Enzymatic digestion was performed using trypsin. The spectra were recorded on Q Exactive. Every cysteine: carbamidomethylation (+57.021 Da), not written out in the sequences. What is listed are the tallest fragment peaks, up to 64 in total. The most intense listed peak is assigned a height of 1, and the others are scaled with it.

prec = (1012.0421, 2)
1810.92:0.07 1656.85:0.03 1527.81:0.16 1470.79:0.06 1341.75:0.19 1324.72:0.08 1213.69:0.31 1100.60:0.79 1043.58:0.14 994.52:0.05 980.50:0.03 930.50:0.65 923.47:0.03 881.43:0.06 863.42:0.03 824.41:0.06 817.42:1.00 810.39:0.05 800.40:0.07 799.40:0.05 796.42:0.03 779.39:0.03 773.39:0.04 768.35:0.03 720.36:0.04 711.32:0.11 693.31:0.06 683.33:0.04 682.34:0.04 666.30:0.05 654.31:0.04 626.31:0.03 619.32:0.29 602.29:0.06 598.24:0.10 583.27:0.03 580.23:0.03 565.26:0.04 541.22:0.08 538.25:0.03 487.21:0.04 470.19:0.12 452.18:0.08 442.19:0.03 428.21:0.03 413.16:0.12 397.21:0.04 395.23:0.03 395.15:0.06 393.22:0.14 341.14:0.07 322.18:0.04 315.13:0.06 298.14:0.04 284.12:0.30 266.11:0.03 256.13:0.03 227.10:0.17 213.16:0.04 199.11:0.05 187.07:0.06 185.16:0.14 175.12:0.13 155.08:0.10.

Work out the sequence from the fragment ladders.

The uncharged mass of the precursor at m/z 1012.0421 (2+) is 2022.070 Da.

Reading the y ions from the C-terminus, with water plus a proton (19.018) as the start:
y1 175.12: +156.10 = R
y2 322.18: +147.06 = F
y3 393.22: +71.04 = A
y5 619.32: +226.10 = maybe E + P; order not shown
y6 720.36: +101.04 = T
y7 817.42: +97.06 = P
y8 930.50: +113.08 = L/I
y9 1043.58: +113.08 = L/I
y10 1100.60: +57.02 = G
y11 1213.69: +113.09 = L/I
y12 1341.75: +128.06 = Q
y13 1470.79: +129.04 = E
y14 1527.81: +57.02 = G
y15 1656.85: +129.04 = E
y17 1810.92: +154.07 = maybe G + P; order not shown
The gap from the last y ion to the whole peptide (MH+) is 212.16, which corresponds to maybe L/I + V; order not shown

b ladder, read from the N-terminal end, beginning with a proton (1.007):
b2 213.16: +212.15 = maybe L/I + V; order not shown
b(n) 682.34: +469.18 = a stretch that the mass alone does not identify
b(n) 810.39: +128.05 = Q
b(n) 923.47: +113.08 = L/I
b(n) 980.50: +57.03 = G

These singly charged ions give only part of the sequence: (212.15 Da)(154.07 Da)EGEQLGLLPT(226.10 Da)AFR. L stands for leucine or isoleucine, which have the same mass.

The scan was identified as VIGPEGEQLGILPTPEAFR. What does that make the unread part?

The gap of 212.15 is VI, calculated 212.152.
The gap of 154.07 is GP, calculated 154.074.
The gap of 226.10 is PE, calculated 226.095.
Peptide mass: 2022.079 Da (calculated).

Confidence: 99%
What each peak is:
- 175.12: y1 +R
- 322.18: y2 +F
- 393.22: y3 +A
- 619.32: y5 +PE
- 720.36: y6 +T
- 817.42: y7 +P
- 930.50: y8 +L
- 1043.58: y9 +I
- 1100.60: y10 +G
- 1213.69: y11 +L
- 1341.75: y12 +Q
- 1470.79: y13 +E
- 1527.81: y14 +G
- 1656.85: y15 +E
- 1810.92: y17 +GP
- 213.16: b2 +VI
- 682.34: b7
- 810.39: b8 +Q
- 923.47: b9 +L
- 980.50: b10 +G
- 602.29: y5-NH3
- 799.40: y7-H2O
- 800.40: y7-NH3
- 1324.72: y12-NH3
- 185.16: a2
- 155.08: internal GP
- 187.07: internal EG
- 199.11: internal PT
- 227.10: internal PE
- 266.11: internal GPE-H2O
- 284.12: internal GPE
- 298.14: internal PEA
- 315.13: internal GEQ
- 341.14: internal GPEG
- 397.21: internal IGPE
- 413.16: internal PEGE
- 428.21: internal GEQL
- 541.22: internal PEGEQ
- 654.31: internal PEGEQL